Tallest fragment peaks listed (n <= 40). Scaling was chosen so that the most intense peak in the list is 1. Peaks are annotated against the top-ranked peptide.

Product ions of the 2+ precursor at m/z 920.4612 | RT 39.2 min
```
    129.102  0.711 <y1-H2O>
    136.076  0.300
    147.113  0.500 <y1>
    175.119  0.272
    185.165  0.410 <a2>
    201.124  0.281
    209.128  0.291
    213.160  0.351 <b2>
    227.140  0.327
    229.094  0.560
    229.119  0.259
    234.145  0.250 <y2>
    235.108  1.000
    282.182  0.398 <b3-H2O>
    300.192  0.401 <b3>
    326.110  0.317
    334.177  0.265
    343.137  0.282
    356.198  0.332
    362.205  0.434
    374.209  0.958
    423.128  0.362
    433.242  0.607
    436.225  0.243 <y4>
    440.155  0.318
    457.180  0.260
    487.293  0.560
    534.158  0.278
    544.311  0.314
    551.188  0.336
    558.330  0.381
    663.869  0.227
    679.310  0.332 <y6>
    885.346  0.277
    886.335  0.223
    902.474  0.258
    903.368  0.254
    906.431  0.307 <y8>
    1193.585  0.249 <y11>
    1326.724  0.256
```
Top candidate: VLSLSM[+15.9949]TSVQVNEAMSK
Est. probability: 0.99
Formula: C76H134N20O28S2; Backbone bonds with an ion: 8 of 16; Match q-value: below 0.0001; Organism: Prevotella intermedia; Observed mass: 1838.908 Da

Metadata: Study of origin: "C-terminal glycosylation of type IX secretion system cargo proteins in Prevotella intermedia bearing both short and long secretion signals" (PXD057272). Sample origin: Prevotella intermedia ATCC 25611 = DSM 20706. Conditions of this sample: strain: ATCC 25611; medium: brain-heart infusion and tryptic soy broth with hemin, vitamin K and cysteine; time: 24 h growth. Peptides were generated by digestion with trypsin. Acquisition instrument: Orbitrap Fusion Lumos.